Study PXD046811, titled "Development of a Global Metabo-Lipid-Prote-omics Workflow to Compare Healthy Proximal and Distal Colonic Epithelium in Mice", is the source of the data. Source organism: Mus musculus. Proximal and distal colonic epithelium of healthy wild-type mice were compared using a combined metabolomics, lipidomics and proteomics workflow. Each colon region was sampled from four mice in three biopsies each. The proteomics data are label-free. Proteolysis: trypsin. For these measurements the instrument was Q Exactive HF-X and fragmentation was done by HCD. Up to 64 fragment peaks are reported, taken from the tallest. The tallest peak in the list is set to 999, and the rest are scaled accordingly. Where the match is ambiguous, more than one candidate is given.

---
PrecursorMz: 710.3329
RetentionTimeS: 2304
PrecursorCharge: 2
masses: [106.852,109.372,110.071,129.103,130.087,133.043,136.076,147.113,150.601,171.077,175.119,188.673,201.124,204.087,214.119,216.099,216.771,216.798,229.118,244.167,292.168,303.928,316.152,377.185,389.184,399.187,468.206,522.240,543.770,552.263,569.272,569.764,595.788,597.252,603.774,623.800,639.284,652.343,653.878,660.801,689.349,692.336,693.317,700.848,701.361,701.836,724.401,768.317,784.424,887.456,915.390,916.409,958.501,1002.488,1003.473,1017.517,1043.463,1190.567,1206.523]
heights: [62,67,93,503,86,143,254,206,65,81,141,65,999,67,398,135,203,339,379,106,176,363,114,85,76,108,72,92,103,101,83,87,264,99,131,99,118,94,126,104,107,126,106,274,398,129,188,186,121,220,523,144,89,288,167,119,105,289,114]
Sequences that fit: {"VNYKFESGTC[Carbamidomethyl]SK": 0.99}
Modified residues: carbamidomethylation on C10
Chemical formula: C61H94N16O21S
Calculated mass: 1418.6500 Da
Precursor error: +0.9 ppm
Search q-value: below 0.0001
Observed mass: 1418.651 Da
Stretches of unproven order: S7-S11
Peaks accounted for: {"y_1": 147.113, "y_6": 639.284, "y_7": 768.317, "y_8": 915.390, "y_9": 1043.463, "y_9^2": 522.240, "y_10": 1206.523, "y_10^2": 603.774, "y_11^2": 660.801, "b_2": 214.119, "b_3": 377.185, "b_5": 652.343, "y_1-H2O": 129.103, "y_1-NH3": 130.087, "C(cam) immonium": 133.043, "Y immonium": 136.076}